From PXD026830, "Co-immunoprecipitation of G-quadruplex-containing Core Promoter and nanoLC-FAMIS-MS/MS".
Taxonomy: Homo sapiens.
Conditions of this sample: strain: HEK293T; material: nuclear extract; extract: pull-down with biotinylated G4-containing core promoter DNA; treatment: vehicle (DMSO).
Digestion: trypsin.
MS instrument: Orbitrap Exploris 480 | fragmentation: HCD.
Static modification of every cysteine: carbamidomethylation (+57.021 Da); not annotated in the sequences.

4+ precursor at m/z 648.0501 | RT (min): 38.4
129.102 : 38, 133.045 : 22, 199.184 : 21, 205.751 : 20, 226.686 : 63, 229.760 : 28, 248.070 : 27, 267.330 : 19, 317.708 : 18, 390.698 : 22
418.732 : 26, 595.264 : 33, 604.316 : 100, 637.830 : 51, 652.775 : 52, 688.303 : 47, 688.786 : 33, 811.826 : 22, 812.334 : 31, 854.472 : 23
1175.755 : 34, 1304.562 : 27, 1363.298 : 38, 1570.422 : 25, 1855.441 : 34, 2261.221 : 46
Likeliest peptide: EKKPEELLSCADCGSSGHPSCLK
Posterior probability: 90%
Precursor mass error: +1.7 ppm
Bond coverage: 6 of 22
Protein: Histone acetyltransferase KAT6B (KAT6B, Q8WYB5)
Protein positions: 228-250
Fragment annotation: 604.316 [y5], 595.264 [y11^2], 1304.562 [y12], 652.775 [y12^2], 688.303 [y13^2], 811.826 [y15^2], 854.472 [b7], 129.102 [y1-H2O], 390.698 [y7-H2O^2], 418.732 [b7-H2O^2], 133.045 [Imm-C(cam)], 812.334 [y15^2 M+1]